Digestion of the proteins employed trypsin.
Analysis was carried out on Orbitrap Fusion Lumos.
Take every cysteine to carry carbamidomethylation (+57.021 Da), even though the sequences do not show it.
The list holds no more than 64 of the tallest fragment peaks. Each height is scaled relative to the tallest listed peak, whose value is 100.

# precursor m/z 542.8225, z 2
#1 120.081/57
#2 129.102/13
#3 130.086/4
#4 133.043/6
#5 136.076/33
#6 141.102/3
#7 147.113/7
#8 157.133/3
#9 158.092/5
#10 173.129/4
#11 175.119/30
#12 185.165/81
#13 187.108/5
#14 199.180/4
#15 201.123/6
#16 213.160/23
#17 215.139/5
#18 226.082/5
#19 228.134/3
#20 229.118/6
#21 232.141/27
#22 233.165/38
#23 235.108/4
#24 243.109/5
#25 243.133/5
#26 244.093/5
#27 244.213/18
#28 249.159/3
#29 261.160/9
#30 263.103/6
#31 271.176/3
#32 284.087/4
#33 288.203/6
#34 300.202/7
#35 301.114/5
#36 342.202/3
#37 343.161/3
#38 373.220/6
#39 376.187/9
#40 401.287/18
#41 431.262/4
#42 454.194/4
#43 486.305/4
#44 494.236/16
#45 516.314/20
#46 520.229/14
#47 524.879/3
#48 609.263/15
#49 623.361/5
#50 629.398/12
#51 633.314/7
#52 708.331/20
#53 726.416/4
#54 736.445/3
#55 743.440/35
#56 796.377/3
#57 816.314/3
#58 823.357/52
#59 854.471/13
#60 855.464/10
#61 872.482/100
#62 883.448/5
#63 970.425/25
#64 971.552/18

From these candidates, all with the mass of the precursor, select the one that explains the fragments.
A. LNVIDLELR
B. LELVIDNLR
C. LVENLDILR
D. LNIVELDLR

C = LVENLDILR. The b and y ions that match come to 4 for A, 4 for B, 10 for C and 5 for D.

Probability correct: 0.99
Explained peaks: {"y7": 872.482, "a2": 185.165, "y6": 743.440, "y1": 175.119, "b2": 213.160, "y4": 516.314, "y8": 971.552, "y3": 401.287, "y7-H2O": 854.471, "y5": 629.398, "y7-NH3": 855.464, "y2": 288.203, "int VE-CO": 201.123, "int VE": 229.118, "int EN-H2O": 226.082, "int EN": 244.093, "y1-NH3": 158.092, "y6-NH3": 726.416, "int VEN": 343.161, "y2-NH3": 271.176, "int NL": 228.134, "b3": 342.202}